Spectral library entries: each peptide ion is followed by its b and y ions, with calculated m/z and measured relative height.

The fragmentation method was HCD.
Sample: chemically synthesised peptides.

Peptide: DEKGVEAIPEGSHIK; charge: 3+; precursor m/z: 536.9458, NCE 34
147.113	11	y1
245.077	3	b2
260.197	4	y2
329.656	4	b6^2+
365.174	5	b7^2+
373.172	2	b3
384.206	100	y7^2+
397.256	4	y3
430.193	3	b4
484.288	2	y4
529.262	5	b5
541.309	15	y5
658.304	8	b6
670.352	11	y6
729.341	27	b7
767.405	48	y7
842.425	3	b8

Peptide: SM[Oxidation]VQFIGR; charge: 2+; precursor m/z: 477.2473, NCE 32
175.119	9	y1
232.140	14	y2
235.075	47	b2
334.143	8	b3
345.224	11	y3
462.202	3	b4
492.293	36	y4
609.270	1	b5
620.352	60	y5
719.420	100	y6

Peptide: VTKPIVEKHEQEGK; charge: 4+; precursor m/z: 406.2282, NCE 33
147.113	7	y1
201.123	7	b2
204.134	27	y2
231.121	7	y4^2+
333.177	6	y3
364.172	13	y6^2+
428.220	9	y7^2+
431.898	12	y11^3+
461.235	6	y4
474.596	4	y12^3+
492.741	10	y8^2+
539.355	4	b5
542.275	37	y9^2+
590.278	17	y5
598.817	18	y10^2+
647.344	100	y11^2+
727.337	32	y6
855.432	13	y7
984.474	19	y8
1083.543	29	y9
1196.627	5	y10

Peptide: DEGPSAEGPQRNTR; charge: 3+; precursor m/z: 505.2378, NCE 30
175.119	1	y1
245.077	15	b2
302.098	3	b3
414.725	13	y7^2+
479.247	9	y8^2+
514.765	10	y9^2+
558.281	24	y10^2+
606.808	29	y11^2+
635.318	100	y12^2+

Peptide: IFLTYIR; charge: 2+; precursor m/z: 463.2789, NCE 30
175.119	9	y1
261.160	26	b2
288.203	3	y2
374.244	2	b3
451.266	8	y3
552.314	39	y4
665.398	100	y5
812.466	41	y6

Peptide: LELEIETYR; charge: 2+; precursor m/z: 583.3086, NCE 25
175.119	2	y1
243.134	98	b2
338.182	3	y2
341.182	1	y5^2+
356.218	16	b3
439.230	10	y3
462.245	16	y7^2+
485.261	15	b4
526.767	1	y8^2+
568.273	31	y4
598.345	3	b5
681.357	46	y5
810.399	44	y6
923.483	100	y7
1052.526	13	y8

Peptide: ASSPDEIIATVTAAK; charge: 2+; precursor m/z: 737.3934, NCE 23
147.113	2	y1
159.076	2	b2
218.150	2	y2
246.108	1	b3
289.187	2	y3
390.235	6	y4
458.188	2	b5
489.303	3	y5
587.231	4	b6
590.351	9	y6
614.843	100	y12^2+
658.359	49	y13^2+
661.388	20	y7
700.315	7	b7
701.875	2	y14^2+
774.472	26	y8
813.399	3	b8
884.436	1	b9
887.556	9	y9
1016.599	4	y10
1131.626	3	y11
1228.678	8	y12
1315.710	2	y13

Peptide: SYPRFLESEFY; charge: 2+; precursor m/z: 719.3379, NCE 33
182.081	45	y1
251.103	9	b2
329.150	36	y2
504.257	5	b4
764.409	8	b6
893.452	27	b7
980.484	15	b8
1109.526	100	b9
1187.573	25	y9
1256.595	15	b10

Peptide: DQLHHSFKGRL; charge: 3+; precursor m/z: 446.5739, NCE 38
132.102	3	y1
237.163	3	y4^2+
244.093	52	b2
288.203	3	y2
310.698	7	y5^2+
316.151	3	b5^2+
345.224	55	y3
354.214	12	y6^2+
422.743	58	y7^2+
473.319	57	y4
491.272	37	y8^2+
494.236	7	b4
547.815	10	y9^2+
620.388	38	y5
631.295	2	b5
707.420	100	y6
844.479	68	y7
981.538	2	y8

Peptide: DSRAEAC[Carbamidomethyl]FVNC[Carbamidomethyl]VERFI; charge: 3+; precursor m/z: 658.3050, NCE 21
132.102	12	y1
279.170	18	y2
395.661	15	b7^2+
412.210	11	y6^2+
435.271	22	y3
469.195	51	b8^2+
518.729	62	b9^2+
559.247	5	b5
564.314	45	y4
575.751	24	b10^2+
592.300	11	y9^2+
630.284	8	b6
655.766	38	b11^2+
663.382	37	y5
705.300	10	b12^2+
769.822	7	b13^2+
790.315	25	b7
823.413	32	y6
847.872	51	b14^2+
921.406	59	b15^2+
937.456	100	y7
1036.452	31	b9
1150.495	4	b10

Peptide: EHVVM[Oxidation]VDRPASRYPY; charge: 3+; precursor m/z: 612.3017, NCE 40
182.081	5	y1
233.126	3	b4^2+
267.109	100	b2
279.134	61	y2
366.177	31	b3
427.214	5	y7^2+
442.197	6	y3
465.246	5	b4
505.264	55	y8^2+
562.778	5	y9^2+
598.298	3	y4
612.312	13	y10^2+
685.330	6	y5
685.830	5	y11^2+
735.364	11	y12^2+
756.367	8	y6
784.898	8	y13^2+
853.420	55	y7

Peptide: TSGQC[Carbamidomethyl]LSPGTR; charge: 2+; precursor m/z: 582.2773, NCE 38
175.119	14	y1
189.087	28	b2
259.140	3	y5^2+
276.167	2	y2
333.188	5	y3
374.167	6	b4
430.241	83	y4
517.273	98	y5
534.198	2	b5
630.357	62	y6
790.388	100	y7
918.446	12	y8
975.468	36	y9
1062.500	4	y10